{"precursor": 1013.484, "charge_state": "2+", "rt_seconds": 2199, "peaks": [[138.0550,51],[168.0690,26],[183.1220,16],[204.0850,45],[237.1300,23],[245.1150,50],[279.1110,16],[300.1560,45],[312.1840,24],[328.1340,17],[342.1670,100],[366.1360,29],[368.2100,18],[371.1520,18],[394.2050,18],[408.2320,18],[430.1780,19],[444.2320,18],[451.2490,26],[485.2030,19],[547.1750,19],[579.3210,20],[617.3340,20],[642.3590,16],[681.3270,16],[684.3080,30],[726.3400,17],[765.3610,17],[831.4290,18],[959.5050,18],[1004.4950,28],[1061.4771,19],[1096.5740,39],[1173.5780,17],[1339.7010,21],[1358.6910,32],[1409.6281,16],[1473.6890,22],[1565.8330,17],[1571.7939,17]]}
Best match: ALDLGFGDAVHVYDGPGPPE
Estimated confidence: good, 90%
Modifications: none | Calculated mass: 2024.9480 Da | Intensity explained: 36% | Bonds covered: 8 of 19 | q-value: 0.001 | Protein match: Low-density lipoprotein receptor-related protein 10 (LRP10, Q7Z4F1) | Measured neutral mass: 2024.953 Da | Order not fixed by the main ion series: A1-D3, L4-F6, G7-V10, V12-Y13, G15-G17, P19-E20
Peak identities: y2 at 245.1150; b3 at 300.1560; y3 at 342.1670; b6 at 617.3340; b10 at 959.5050; precursor-H2O++ at 1004.4950; b11 at 1096.5740; b13 at 1358.6910; y14 at 1409.6281; b14 at 1473.6890

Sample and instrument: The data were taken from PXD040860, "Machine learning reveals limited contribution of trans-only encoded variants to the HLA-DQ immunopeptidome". In terms of species, the sample is from Homo sapiens. Experimental condition: run type: fraction series; strain: IHW09043; material: HLA-homozygous B lymphoblastoid cells; medium: RPMI with 15% fetal bovine serum and sodium pyruvate; extract: HLA-DQ-bound peptides (SPVL3 antibody affinity eluate); fraction: RP-HPLC fraction 24. There was no protease digestion in this experiment. Spectra from TripleTOF 5600.